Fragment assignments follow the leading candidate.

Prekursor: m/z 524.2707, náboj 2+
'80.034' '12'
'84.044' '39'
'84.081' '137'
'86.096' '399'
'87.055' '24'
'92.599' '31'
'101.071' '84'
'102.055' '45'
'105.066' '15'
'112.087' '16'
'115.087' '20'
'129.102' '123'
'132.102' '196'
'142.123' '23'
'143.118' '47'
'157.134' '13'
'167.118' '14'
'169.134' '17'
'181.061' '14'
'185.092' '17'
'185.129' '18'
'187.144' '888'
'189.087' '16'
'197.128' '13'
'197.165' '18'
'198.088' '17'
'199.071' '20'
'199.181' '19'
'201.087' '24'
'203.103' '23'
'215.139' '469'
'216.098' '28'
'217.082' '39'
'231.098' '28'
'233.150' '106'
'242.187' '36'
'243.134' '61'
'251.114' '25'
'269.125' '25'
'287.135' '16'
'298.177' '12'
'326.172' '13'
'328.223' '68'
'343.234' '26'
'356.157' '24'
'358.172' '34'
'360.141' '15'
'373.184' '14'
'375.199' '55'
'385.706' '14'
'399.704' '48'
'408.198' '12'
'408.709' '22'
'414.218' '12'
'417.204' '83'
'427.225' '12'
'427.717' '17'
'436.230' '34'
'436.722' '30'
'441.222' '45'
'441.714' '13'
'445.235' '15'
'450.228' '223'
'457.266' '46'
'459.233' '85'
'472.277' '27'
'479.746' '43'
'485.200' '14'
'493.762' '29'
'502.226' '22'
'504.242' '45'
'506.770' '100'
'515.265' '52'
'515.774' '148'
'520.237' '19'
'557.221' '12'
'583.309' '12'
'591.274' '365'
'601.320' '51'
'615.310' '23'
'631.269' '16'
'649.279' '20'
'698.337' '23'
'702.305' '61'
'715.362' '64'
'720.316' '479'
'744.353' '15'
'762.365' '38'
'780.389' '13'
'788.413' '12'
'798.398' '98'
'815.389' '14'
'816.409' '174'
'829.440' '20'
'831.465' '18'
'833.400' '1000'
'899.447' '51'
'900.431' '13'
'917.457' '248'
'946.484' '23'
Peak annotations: y7 (833.400) | a2 (187.144) | y6 (720.316) | b2 (215.139) | Imm-L/I (86.096) | y5 (591.274) | y7(2+) (417.204) | b3 (328.223) | y6-H2O (702.305) | int. LE (243.134) | y3 (375.199) | parent-H2O(2+) (515.265) | b4 (457.266) | Imm-E (102.055) | y4 (504.242) | b8(2+) (479.746) | int. ES (217.082) | Imm-E-H2O (84.044) | y3-NH3 (358.172) | y2-H2O (201.087) | y8 (946.484) | int. ESER (502.226) | int. ES-H2O (199.071) | b7 (829.440) | Imm-R-NH3 (112.087) | y5-H2O(2+) (287.135) | int. ES-CO (189.087) | y7-H2O (815.389) | int. SER (373.184) | b2-H2O (197.128) | y7-H2O(2+) (408.198)
Candidate: TLLESEREA (firm)
Modifications: none; Molecular formula: C43H74N12O18; Calculated mass: 1046.5244 Da; Mass error: +2.3 ppm; Bonds covered: 8 of 8; Neutral mass: 1046.527 Da; Order taken from the database: none
Probable second peptide in the scan: KLTEENTTL (2+, m/z 524.78): y1 (132.102) | y2 (233.150) | b2 (242.187) | b3 (343.234) | b4 (472.277) | b5 (601.320) | b6 (715.362) | b7 (816.409) | b8 (917.457)

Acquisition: This one is from Homo sapiens. Recorded for this sample: run type: fraction series; strain: SK-N-MC expressing HLA-A*02:01; material: cells; health: Ewing sarcoma; treatment: interferon gamma; dose: 100 IU/mL; time: 24 h; extract: HLA class I peptides (bb7.2 immunoprecipitation); fraction: 3. No digest: the peptides were measured without adding a protease. These are HCD spectra acquired on Orbitrap Fusion.